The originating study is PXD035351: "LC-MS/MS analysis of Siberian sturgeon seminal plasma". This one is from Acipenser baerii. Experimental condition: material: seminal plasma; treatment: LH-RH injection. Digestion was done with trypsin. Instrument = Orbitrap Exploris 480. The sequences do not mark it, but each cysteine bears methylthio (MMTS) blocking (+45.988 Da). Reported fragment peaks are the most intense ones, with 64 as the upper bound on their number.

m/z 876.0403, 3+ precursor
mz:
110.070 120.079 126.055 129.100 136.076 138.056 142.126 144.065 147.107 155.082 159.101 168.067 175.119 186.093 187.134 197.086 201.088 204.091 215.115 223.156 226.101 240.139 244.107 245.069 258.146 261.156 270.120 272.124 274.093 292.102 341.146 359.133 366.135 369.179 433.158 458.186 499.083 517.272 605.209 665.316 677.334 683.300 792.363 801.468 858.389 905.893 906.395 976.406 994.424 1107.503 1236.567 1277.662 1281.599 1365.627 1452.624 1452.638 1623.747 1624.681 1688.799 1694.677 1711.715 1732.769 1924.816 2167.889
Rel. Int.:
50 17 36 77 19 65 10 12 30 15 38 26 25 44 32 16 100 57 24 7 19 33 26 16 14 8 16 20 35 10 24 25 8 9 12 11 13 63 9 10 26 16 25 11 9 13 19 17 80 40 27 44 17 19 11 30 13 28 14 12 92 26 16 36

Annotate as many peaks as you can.
y2 = 261.156 | y5 = 677.334 | y6 = 792.363 | y8 = 994.424 | y9 = 1107.503 | y10 = 1236.567 | y11^2+ = 683.300 | y12 = 1452.624 | y14 = 1624.681 | y15 = 1711.715 | y16^2+ = 905.893 | y17 = 1924.816 | b2 = 201.088 | b3 = 272.124 | y8-18 = 976.406 | y15-17 = 1694.677 | b4-18 = 341.146 | ASV internal = 258.146 | VDEN internal = 458.186 | y16^2+ isotope = 906.395

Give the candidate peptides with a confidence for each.
1) AEASVDENVSGDSEEISDDERMNK (confidence 99%)

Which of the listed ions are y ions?
y2, y5, y6, y8, y9, y10, y11, y12, y14, y15, y16 and y17.

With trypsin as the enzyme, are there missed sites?
The peptide has 1, after R21.

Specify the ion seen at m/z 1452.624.
The signal at m/z 1452.624 is annotated y12: the last 12 residues (SEEISDDERMNK), charge 1+.